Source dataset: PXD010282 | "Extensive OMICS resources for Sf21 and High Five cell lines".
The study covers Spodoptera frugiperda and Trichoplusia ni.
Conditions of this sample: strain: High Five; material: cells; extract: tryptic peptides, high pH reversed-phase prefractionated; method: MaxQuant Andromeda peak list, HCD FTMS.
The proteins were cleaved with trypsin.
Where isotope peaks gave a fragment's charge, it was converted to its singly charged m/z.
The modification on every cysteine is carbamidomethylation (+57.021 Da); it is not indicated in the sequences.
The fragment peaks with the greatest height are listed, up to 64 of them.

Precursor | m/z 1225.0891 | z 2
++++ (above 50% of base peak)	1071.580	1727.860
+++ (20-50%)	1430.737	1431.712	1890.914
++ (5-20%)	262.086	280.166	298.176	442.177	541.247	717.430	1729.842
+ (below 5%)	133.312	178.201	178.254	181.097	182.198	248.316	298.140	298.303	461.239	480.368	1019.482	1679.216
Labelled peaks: y6 at 717.430; y10 at 1071.580; y13 at 1430.737; y16 at 1727.860; y17 at 1890.914; b2 at 262.086; b4-H2O at 442.177; b5-H2O at 541.247; int PTV-H2O at 280.166; int PAE at 298.140; int PTV at 298.176; int PTVY at 461.239
Sequence: CTPTVYPAEPFDPAADAETLRK (good)
PTMs: only the fixed ones; Chemical formula: C108H165N27O36S; Calculated monoisotopic mass: 2448.1631 Da; Precursor mass error: +0.2 ppm; Matched intensity: 83%; Cleavages seen: 6 of 21